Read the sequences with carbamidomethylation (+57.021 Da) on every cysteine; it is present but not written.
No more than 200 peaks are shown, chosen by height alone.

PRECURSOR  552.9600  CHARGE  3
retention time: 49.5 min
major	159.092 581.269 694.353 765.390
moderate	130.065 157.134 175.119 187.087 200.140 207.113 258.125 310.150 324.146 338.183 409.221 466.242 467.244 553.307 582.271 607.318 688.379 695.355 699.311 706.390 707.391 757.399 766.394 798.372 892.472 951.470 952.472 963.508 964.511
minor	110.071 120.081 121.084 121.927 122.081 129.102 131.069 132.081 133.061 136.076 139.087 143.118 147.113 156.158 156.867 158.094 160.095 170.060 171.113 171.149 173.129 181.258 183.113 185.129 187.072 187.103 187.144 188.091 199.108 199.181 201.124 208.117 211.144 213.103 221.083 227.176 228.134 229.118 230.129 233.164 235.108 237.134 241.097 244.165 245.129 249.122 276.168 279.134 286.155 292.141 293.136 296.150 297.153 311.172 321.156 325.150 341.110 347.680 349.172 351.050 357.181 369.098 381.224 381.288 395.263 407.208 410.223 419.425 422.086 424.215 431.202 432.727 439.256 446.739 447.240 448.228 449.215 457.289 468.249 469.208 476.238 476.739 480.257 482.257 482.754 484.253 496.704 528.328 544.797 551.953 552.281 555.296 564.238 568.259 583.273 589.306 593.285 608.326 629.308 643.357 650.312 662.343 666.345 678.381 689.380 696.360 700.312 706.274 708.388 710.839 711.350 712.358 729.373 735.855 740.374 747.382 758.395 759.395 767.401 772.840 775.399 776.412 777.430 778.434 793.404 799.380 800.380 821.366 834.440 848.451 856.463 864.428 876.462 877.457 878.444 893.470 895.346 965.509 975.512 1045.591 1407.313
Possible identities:
1. ATHVPTVWAIDQYR (prob. 90%)
Chemical formula: C76H113N21O21
Precursor error: +9.8 ppm
Precursor neutral mass: 1655.858 Da
Residues whose order the peaks leave open: T2-H3, P5-T6
Annotated peaks:
  110.07 immonium H
  136.08 immonium Y
  157.13 AI-CO internal
  158.09 y1-NH3
  159.09 immonium W
  160.10 immonium W isotope
  171.11 PT-CO internal
  173.13 TV-CO internal
  175.12 y1
  183.11 TV-H2O internal
  185.13 AI internal
  199.11 PT internal
  201.12 TV internal
  229.12 ID internal
  230.13 WA-CO internal
  237.13 HV internal
  258.13 WA internal
  286.16 VW internal
  292.14 b3-H2O
  310.15 b3
  321.16 y2-NH3
  338.18 y2
  347.68 y5++
  357.18 IDQ internal
  381.22 a4
  409.22 b4
  410.22 b4 isotope
  446.74 b8++
  447.24 b8++ isotope
  448.23 y3-H2O
  449.22 y3-NH3
  466.24 y3
  467.24 y3 isotope
  468.25 y3 2nd isotope
  476.24 y7++
  476.74 y7++ isotope
  482.26 b9++
  482.75 b9++ isotope
  484.25 PTVW internal
  555.30 PTVWA internal
  564.24 y4-NH3
  581.27 y4
  582.27 y4 isotope
  583.27 y4 2nd isotope
  589.31 b6-H2O
  607.32 b6
  608.33 b6 isotope
  688.38 b7-H2O
  689.38 b7-H2O isotope
  694.35 y5
  695.36 y5 isotope
  696.36 y5 2nd isotope
  706.39 b7
  707.39 b7 isotope
  708.39 b7 2nd isotope
  747.38 y6-H2O
  765.39 y6
  766.39 y6 isotope
  767.40 y6 2nd isotope
  793.40 y13++
  892.47 b8
  893.47 b8 isotope
  951.47 y7
  952.47 y7 isotope
  963.51 b9
  964.51 b9 isotope
  965.51 b9 2nd isotope

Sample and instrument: Sampled organism(s): Homo sapiens. MS2 fragmentation method: HCD.